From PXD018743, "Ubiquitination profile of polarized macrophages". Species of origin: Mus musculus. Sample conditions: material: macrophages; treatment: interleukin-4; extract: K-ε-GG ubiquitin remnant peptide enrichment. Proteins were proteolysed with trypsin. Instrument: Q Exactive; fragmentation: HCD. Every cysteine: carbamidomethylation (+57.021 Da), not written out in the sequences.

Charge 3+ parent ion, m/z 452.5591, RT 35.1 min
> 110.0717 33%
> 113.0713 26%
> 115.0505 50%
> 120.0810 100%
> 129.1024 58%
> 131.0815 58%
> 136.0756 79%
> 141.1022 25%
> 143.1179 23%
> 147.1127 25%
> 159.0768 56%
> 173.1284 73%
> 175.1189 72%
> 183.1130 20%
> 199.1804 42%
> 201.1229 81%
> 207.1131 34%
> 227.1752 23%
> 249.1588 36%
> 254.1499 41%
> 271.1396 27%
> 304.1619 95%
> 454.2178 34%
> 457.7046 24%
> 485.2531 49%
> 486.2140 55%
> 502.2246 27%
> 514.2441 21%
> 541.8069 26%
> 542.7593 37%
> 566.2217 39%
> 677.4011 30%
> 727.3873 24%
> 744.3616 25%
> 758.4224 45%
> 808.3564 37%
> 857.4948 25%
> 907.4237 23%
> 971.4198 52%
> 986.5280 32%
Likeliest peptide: ASLLYK[+114.0429]M[+15.9949]DER
Reliability: very strong, 99%
Next best: none
Molecular formula: C57H94N16O20S
Bonds covered: 7 of 9
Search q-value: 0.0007
Protein match: E3 ubiquitin-protein ligase RNF213 (Rnf213, E9Q555)
Position in protein: 1436-1445
Observed mass: 1354.655 Da
Specificity: one end was not made by the enzyme
Residues whose order the peaks leave open: A1-S2, M7-D8
Fragment ions: 304.1619 -> y2; 136.0756 -> immonium Y; 175.1189 -> y1; 131.0815 -> a2; 159.0768 -> b2; 486.2140 -> y6 2+; 971.4198 -> y6; 254.1499 -> b3-H2O; 566.2217 -> y4; 542.7593 -> y7 2+; 808.3564 -> y5; 454.2178 -> y6-CH4SO 2+; 502.2246 -> y4-CH4SO; 744.3616 -> y5-CH4SO; 907.4237 -> y6-CH4SO